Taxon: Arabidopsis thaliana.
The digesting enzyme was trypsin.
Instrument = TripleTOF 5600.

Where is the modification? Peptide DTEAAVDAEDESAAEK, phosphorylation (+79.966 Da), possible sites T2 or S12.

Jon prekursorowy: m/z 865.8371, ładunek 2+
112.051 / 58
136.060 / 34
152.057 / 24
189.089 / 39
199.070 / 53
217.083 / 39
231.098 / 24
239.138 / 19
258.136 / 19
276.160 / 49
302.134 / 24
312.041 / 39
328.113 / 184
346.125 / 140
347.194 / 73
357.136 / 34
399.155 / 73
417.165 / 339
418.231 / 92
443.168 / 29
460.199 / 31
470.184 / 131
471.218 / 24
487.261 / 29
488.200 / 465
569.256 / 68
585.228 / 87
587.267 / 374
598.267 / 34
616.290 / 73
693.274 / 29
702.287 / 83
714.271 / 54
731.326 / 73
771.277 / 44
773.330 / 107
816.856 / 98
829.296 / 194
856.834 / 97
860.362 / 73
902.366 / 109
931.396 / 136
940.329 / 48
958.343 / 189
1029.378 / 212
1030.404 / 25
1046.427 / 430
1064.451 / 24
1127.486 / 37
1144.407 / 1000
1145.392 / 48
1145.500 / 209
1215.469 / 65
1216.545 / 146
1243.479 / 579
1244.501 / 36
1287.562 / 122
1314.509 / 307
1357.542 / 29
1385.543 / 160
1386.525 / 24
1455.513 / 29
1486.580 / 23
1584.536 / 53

The modification sits at S12, so the peptide is DTEAAVDAEDES[Phospho]AAEK. Agreement with b5+ at 488.200, y10+ at 1144.407 and y11+ at 1243.479 is found for S12 but not for T2.

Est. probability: 99%
Peak labels: a2+ 189.089, b2-H2O+ 199.070, b2+ 217.083, int TE 231.098, y2+ 276.160, int TEA 302.134, b3-H2O+ 328.113, b3+ 346.125, y3+ 347.194, b4-H2O+ 399.155, b4+ 417.165, y4+ 418.231, b5-H2O+ 470.184, b5+ 488.200, b6-H2O+ 569.256, y5+ 585.228, b6+ 587.267, y6-H3PO4+ 616.290, y13++ 693.274, b7+ 702.287, y6+ 714.271, y7-H3PO4+ 731.326, b8+ 773.330, parent-H3PO4++ 816.856, y7+ 829.296, parent-H2O++ 856.834, y8-H3PO4+ 860.362, b9+ 902.366, y9-H3PO4+ 931.396, y8-H2O+ 940.329, y8+ 958.343, y9+ 1029.378, y10-H3PO4+ 1046.427, y10+ 1144.407, y11-H3PO4+ 1145.500, b12-H3PO4+ 1215.469, y12-H3PO4+ 1216.545, y11+ 1243.479, y13-H3PO4+ 1287.562, y12+ 1314.509, b14-H3PO4+ 1357.542, y13+ 1385.543, b14+ 1455.513, b15-H3PO4+ 1486.580, b15+ 1584.536